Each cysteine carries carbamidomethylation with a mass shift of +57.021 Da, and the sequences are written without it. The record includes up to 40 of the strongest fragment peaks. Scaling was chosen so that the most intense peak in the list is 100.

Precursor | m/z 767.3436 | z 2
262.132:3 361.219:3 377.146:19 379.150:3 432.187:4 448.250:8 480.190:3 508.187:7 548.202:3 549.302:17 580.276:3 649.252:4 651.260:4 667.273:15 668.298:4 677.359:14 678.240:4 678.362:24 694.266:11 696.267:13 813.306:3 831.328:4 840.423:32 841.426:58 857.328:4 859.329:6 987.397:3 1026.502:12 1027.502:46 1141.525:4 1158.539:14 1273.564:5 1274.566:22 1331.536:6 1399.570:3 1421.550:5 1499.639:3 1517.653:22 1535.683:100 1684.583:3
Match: FNDMWYQTSVSR
Conf.: 99%
Alternative assignments: none
Molecular formula: C68H96N18O21S
Monoisotopic mass: 1532.6718 Da
Precursor mass error: +0.5 ppm
Observed mass: 1532.673 Da
Order not fixed by the main ion series: F1-D3, V10-R12
Peak annotations: 361.219 -> y3, 448.250 -> y4, 549.302 -> y5, 677.359 -> y6, 840.423 -> y7, 1026.502 -> y8, 377.146 -> b3, 508.187 -> b4, 694.266 -> b5, 857.328 -> b6, 480.190 -> a4

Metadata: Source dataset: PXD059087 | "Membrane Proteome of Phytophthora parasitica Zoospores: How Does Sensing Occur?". Species: Phytophthora nicotianae. Recorded for this sample: material: zoospore cell body membrane fraction; time: zoospore stage; medium: V8 liquid medium, then 2% water agar for 7 days, zoospores released in water; extract: membrane-enriched (Mem-PER), SDS-PAGE gel band in-gel tryptic digest. The protease here was trypsin. Instrument used: timsTOF Pro.